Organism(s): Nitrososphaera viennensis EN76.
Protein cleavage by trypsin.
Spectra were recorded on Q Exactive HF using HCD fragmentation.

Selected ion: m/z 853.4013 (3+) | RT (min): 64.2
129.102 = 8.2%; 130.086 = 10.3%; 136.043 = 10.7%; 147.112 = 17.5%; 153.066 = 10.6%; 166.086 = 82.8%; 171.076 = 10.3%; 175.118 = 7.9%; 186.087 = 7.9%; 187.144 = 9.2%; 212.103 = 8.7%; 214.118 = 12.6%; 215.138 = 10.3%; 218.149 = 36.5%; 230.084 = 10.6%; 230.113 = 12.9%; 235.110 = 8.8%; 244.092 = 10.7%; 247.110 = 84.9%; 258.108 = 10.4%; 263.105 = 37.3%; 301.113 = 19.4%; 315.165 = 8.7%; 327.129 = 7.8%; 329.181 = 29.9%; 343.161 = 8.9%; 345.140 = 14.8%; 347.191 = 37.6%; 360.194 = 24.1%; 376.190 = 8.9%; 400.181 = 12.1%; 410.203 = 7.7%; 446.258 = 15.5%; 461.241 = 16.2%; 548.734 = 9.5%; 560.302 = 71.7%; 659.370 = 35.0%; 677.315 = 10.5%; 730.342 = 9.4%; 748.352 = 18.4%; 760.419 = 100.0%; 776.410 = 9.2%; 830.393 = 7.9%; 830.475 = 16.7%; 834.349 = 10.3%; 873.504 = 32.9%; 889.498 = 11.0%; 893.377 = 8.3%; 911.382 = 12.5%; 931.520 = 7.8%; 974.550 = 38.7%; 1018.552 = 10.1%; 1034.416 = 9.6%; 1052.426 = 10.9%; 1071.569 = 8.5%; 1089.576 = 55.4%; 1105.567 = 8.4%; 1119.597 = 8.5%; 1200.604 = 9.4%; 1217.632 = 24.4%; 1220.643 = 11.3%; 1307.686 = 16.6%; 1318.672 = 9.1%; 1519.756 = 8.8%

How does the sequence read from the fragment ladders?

Neutral precursor mass: 2557.182 Da, from m/z 853.4013 at charge 3+.

Take water plus a proton (19.018) as the start and read the y series from the C-terminus:
y1 147.112: +128.094 = K
y2 218.149: +71.037 = A
y3 347.191: +129.042 = E
y4 446.258: +99.067 = V
y5 560.302: +114.044 = N
y6 659.370: +99.068 = V
y7 760.419: +101.049 = T
y8 873.504: +113.085 = L/I
y9 974.550: +101.046 = T
y10 1089.576: +115.026 = D
y11 1217.632: +128.056 = Q
y12 1318.672: +101.040 = T
y? 1519.756: +201.084 = possibly N + S (order not shown)
What remains between the final y ion and the whole peptide (MH+)? 1038.43 = an unresolved gap

b series, reading in from the N-terminus, initial value a proton (1.007):
b2 247.110: +246.103 = possibly M(+15.99) + V (order not shown)
b3 360.194: +113.084 = L/I
b4 461.241: +101.047 = T
b6 677.315: +216.074 = possibly D + T, or E + S (order not shown)
b7 748.352: +71.037 = A
b8 911.382: +163.030 = M(+31.99)

Given the precursor mass, the b ion at 911.382 and the y ion at 1519.756 break bonds that are 128.06 apart: Q

Partial sequence: <gap 246.103>LT<gap 216.074>AM(diox)Q<gap 201.084>TQDTLTVNVEAK. L = Leu or Ile.

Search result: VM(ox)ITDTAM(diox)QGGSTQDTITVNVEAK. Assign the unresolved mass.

The gap of 246.103 is VM(ox), calculated 246.104.
The gap of 216.074 is DT, calculated 216.075.
The gap of 201.084 is GGS, calculated 201.075.
Calculated mass 2557.189 Da; observed 2557.182 Da.

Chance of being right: 0.90
Explained peaks:
mz,ion
129.10,y1-H2O
130.09,y1-NH3
147.11,y1
186.09,QG internal
187.14,IT-CO internal
212.10,TQ-H2O internal
214.12,VN internal
215.14,IT internal
218.15,y2
230.11,TQ internal
244.09,QD internal
247.11,b2
315.17,TVN internal
327.13,TQD-H2O internal
329.18,y3-H2O
343.16,NVE internal
345.14,TQD internal
347.19,y3
360.19,b3
446.26,y4
461.24,b4
560.30,y5
659.37,y6
677.32,b6
730.34,b7-H2O
748.35,b7
760.42,y7
873.50,y8
893.38,b8-H2O
911.38,b8
974.55,y9
1071.57,y10-H2O
1089.58,y10
1200.60,y11-NH3
1217.63,y11
1318.67,y12
1519.76,y15